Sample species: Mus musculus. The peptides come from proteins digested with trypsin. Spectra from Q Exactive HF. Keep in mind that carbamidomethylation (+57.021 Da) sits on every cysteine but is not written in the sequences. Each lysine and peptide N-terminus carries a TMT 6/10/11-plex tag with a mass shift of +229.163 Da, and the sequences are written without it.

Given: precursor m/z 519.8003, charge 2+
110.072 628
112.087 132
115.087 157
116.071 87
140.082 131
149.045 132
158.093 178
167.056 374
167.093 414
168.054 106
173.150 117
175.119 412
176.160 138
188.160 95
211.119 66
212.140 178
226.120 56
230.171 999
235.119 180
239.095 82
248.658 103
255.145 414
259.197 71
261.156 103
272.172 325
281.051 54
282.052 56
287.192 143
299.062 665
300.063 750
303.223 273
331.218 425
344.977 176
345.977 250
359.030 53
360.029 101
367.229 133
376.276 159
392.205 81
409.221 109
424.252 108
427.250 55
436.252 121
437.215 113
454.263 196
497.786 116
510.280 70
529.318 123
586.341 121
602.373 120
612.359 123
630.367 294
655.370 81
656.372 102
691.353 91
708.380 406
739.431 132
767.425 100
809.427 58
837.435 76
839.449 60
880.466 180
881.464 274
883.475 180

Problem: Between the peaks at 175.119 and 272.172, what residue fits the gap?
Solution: A difference of 97.053 is observed; it matches proline (P), residue mass 97.053.

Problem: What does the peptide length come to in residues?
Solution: 7 amino acid residues.

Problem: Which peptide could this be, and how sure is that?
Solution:
* TPTTHPR 98%

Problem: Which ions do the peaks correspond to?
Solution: 110.072 -> imm(H), 112.087 -> imm(R-NH3), 158.093 -> y1-NH3, 175.119 -> y1, 230.171 -> cleaved tag, 255.145 -> y2-NH3, 272.172 -> y2, 303.223 -> a1, 331.218 -> b1, 392.205 -> y3-NH3, 437.215 -> internal PTTH, 510.280 -> y4, 529.318 -> b3, 602.373 -> a4, 612.359 -> b4-H2O, 630.367 -> b4, 691.353 -> y6-NH3, 708.380 -> y6, 739.431 -> a5, 767.425 -> b5

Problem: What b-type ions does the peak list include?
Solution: b1, b3, b4 and b5.

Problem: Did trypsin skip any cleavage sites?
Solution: Missed sites: 0.

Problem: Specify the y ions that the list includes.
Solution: y1, y2, y4 and y6.